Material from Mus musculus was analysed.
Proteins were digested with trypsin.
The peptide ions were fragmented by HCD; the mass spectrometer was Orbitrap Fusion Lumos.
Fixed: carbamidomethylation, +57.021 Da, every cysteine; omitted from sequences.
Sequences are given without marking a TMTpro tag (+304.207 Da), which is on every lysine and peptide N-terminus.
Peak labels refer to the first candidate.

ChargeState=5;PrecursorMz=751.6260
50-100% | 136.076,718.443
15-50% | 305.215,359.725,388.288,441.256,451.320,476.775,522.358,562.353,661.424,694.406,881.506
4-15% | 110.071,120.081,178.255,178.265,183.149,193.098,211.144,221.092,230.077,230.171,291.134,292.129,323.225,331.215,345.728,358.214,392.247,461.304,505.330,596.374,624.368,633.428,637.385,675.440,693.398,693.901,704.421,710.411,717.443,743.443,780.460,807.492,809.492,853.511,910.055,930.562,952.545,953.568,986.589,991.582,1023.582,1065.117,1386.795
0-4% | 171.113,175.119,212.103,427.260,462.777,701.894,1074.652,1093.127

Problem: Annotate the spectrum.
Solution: y1+ at 451.320, y2+ at 522.358, y3+ at 637.385, y4+ at 694.406, y5+ at 807.492, b1+ at 392.247, b2+ at 505.330, b3+ at 562.353, b4+ at 661.424, b5+ at 718.443, b6+ at 881.506, b7+ at 952.545, b8+ at 1023.582, y8-CH4SO+ at 1074.652, y11-CH4SO+ at 1386.795, a4+ at 633.428, a6+ at 853.511, LG internal at 171.113, PI-CO internal at 183.149, GY-CO internal at 193.098, PI internal at 211.144, NP internal at 212.103, GY internal at 221.092, DN internal at 230.077, GYA internal at 292.129, PIF internal at 358.214, YK internal at 596.374, FYK internal at 743.443, imm. F at 120.081, imm. Y at 136.076, cleaved tag at 305.215

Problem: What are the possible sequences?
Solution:
1. SLGVGYAAVDNPIFYKPNTAM(ox)LLGDAK	strong, 90%

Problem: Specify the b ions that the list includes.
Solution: b1, b2, b3, b4, b5, b6, b7 and b8.